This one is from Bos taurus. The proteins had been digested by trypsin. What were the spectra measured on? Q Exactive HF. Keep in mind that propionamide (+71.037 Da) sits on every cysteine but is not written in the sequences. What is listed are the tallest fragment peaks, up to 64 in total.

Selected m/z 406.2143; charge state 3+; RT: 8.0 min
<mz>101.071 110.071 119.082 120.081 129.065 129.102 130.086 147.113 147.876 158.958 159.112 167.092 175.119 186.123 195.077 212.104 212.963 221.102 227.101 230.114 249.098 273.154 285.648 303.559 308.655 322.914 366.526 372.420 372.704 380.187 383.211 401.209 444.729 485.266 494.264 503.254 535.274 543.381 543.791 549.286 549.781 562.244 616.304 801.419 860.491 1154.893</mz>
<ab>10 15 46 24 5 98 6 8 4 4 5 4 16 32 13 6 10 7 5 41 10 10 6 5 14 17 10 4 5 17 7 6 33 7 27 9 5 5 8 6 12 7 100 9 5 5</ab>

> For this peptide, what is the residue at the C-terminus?
It is arginine (R).

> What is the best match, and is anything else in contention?
TQVSGKP(+15.99)AQER (90%)

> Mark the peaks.
  616.304 y5
  230.114 b2
  444.729 y8++
  186.123 internal-GK
  494.264 y9++
  175.119 y1
  308.655 y5++
  549.781 y10-NH3++
  273.154 internal-SGK
  101.071 imm(Q)
  503.254 y4
  801.419 y7
  212.104 b2-H2O
  549.286 y10-H2O++
  401.209 y7++
  372.704 y6++

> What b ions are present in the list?
b2.

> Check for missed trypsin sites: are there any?
The peptide contains none.

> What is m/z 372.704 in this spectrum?
m/z 372.704 is due to y6++, that is, the last 6 residues (KPAQER), charge 2+.

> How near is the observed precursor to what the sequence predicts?
Error +0.3 ppm vs. calculated m/z 406.2142.